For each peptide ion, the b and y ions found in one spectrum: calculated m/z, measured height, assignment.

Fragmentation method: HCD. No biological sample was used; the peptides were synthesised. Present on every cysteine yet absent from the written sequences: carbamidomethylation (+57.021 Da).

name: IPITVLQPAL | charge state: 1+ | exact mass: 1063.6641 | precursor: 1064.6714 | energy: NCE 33
peak_mz	I(rel)	Annotation
132.102	20	y1
203.139	120	y2
211.144	410	b2
300.192	330	y3
324.228	160	b3
425.276	420	b4
428.250	40	y4
524.344	999	b5
637.428	300	b6
765.487	200	b7
//

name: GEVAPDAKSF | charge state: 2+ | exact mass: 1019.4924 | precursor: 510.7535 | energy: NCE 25
peak_mz	I(rel)	Annotation
187.071	470	b2
253.118	40	y2
286.140	999	b3
332.669	559	y6++
357.177	390	b4
368.187	120	y7++
381.213	50	y3
417.721	50	y8++
452.250	90	y4
454.230	10	b5
567.277	30	y5
664.330	989	y6
735.367	330	y7
834.436	90	y8
855.421	20	b9
//

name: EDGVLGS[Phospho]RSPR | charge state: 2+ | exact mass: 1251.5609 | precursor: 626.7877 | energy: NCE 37
peak_mz	I(rel)	Annotation
175.119	280	y1
245.077	60	b2
272.172	999	y2
302.098	230	b3
401.167	70	b4
426.708	30	y7++
504.753	70	y9++
739.325	70	y6
852.409	70	y7
//

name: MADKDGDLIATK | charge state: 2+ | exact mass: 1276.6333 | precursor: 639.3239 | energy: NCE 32
peak_mz	I(rel)	Annotation
147.113	739	y1
203.085	420	b2
248.160	989	y2
318.112	300	b3
319.198	969	y3
423.687	60	b8++
432.282	180	y4
446.207	80	b4
480.229	60	b9++
480.772	440	y9++
515.747	20	b10++
538.285	669	y10++
545.366	320	y5
561.234	280	b5
573.804	749	y11++
618.255	50	b6
660.393	80	y6
717.414	599	y7
733.282	260	b7
832.441	999	y8
846.366	450	b8
959.450	240	b9
960.536	280	y9
1030.487	180	b10
1075.563	430	y10
1131.535	80	b11
1146.600	170	y11
//

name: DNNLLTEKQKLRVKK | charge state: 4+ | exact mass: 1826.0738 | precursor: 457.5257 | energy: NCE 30
peak_mz	I(rel)	Annotation
147.113	410	y1
230.077	549	b2
265.692	10	y4++
275.208	40	y2
300.543	10	y7+++
322.234	30	y5++
343.241	40	y8+++
344.120	150	b3
386.282	20	y6++
419.938	769	y10+++
433.242	80	b11+++
450.311	130	y7++
457.633	919	y11+++
495.328	460	y12+++
514.359	240	y8++
530.377	40	y4
533.342	440	y13+++
560.997	120	b14+++
571.356	80	y14+++
578.880	260	y9++
629.404	999	y10++
643.461	80	y5
685.946	899	y11++
742.488	80	y12++
771.556	60	y6
899.615	40	y7
//

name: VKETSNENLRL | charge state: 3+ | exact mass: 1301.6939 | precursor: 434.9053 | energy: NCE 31
peak_mz	I(rel)	Annotation
132.102	220	y1
228.171	130	b2
288.203	549	y2
357.213	120	b3
401.287	659	y3
458.261	70	b4
515.330	999	y4
545.293	100	b5
602.320	90	y10++
644.373	440	y5
659.336	120	b6
758.416	80	y6
788.378	70	b7
946.495	60	y8
//

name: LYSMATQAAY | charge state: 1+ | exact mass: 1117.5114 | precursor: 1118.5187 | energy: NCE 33
peak_mz	I(rel)	Annotation
182.081	240	y1
253.118	140	y2
277.155	440	b2
324.155	70	y3
364.187	999	b3
452.214	80	y4
495.227	130	b4
553.262	100	y5
566.264	270	b5
624.299	30	y6
667.312	200	b6
795.371	130	b7
866.408	280	b8
937.445	50	b9
//

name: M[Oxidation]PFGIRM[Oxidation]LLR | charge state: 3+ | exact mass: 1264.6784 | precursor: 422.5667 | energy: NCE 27
peak_mz	I(rel)	Annotation
175.119	70	y1
245.095	40	b2
288.203	40	y2
352.715	50	y5++
392.164	20	b3
409.257	60	y6++
437.768	999	y7++
511.302	450	y8++
548.323	20	y4
559.829	699	y9++
//